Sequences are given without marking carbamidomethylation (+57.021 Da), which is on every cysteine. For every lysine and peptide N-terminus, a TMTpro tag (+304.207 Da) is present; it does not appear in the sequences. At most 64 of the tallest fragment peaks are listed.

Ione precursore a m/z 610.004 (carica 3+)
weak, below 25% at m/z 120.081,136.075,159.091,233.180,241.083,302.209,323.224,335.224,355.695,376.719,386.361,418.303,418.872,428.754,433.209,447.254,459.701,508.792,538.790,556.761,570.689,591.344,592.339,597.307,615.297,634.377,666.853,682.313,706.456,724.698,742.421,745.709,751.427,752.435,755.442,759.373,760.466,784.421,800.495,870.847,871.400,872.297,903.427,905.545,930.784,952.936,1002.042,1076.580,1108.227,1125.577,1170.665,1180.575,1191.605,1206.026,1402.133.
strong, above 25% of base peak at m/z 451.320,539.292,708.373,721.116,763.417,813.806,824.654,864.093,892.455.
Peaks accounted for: 159.091: immonium W | 376.719: y3++ | 418.303: b1 | 451.320: y1 | 634.377: b3 | 752.435: y3 | 763.417: b4 | 892.455: b5 | 1076.580: b7 | 1191.605: b8
Likeliest peptide: LTDEELADWK
P(correct): 0.99
Modified residues: only the fixed ones; Elemental formula: C70[13C]14H132N14[15N]4O26; Calculated monoisotopic mass: 1826.9911 Da; Intensity explained: 24%; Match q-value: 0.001; Protein: Signal transducer and activator of transcription 3 (STAT3, P40763); Residues: 235-244; Species: Homo sapiens; Observed mass: 1826.990 Da

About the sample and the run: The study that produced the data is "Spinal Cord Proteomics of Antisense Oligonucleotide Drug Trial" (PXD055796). The biological source of the sample is Homo sapiens. Recorded for this sample: run type: fraction series; material: spinal cord tissue; extract: high-pH reversed-phase peptide fraction; fraction: 62. Proteins were subjected to digestion with trypsin. The measurements used Orbitrap Astral as the mass spectrometer and HCD for fragmentation.